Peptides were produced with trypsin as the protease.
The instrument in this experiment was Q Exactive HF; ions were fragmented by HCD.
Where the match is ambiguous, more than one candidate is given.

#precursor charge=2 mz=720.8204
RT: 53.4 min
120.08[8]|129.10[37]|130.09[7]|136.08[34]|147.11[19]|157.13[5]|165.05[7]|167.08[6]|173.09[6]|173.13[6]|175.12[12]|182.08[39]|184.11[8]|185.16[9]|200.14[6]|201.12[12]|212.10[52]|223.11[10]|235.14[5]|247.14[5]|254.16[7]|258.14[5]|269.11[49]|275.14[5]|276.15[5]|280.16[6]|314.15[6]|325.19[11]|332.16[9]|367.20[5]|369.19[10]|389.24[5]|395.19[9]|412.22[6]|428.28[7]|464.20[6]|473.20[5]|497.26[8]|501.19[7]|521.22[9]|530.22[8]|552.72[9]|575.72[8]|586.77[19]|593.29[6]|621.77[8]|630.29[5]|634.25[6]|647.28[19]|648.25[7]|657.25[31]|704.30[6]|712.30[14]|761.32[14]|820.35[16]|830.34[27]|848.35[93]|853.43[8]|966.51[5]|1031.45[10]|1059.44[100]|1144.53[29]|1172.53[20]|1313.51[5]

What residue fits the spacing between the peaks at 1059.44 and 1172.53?
The separation is 113.09, consistent with leucine or isoleucine (L/I) at residue mass 113.08.

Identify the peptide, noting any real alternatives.
RPDYDGGSPNLSY 0.99

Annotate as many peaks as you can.
b10: 1059.44
b8: 848.35
int(PN): 212.10
y2: 269.11
y1: 182.08
Imm-Y: 136.08
a11: 1144.53
b8-H2O: 830.34
b11: 1172.53
b5: 647.28
b11²⁺: 586.77
a8: 820.35
b7: 761.32
int(LS): 201.12
int(PNL): 325.19
b3: 369.19
a10: 1031.45
b10-H2O²⁺: 521.22
int(PN-CO): 184.11
b12-NH3²⁺: 621.77
b10²⁺: 530.22
b2: 254.16
b6: 704.30
int(SPNL): 412.22
b9-H2O²⁺: 464.20
int(LS-CO): 173.13
y5: 593.29
b12²⁺: 630.29
b9²⁺: 473.20

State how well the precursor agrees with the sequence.
m/z calculated: 720.8231. Resulting error: -3.8 ppm.

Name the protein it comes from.
Titin (Ttn, A2ASS6), residues 19912 to 19924.

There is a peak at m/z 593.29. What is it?
m/z 593.29 is y5: the last 5 residues (PNLSY), charge 1+.

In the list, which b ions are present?
b2, b3, b5, b6, b7, b8, b9, b10, b11 and b12.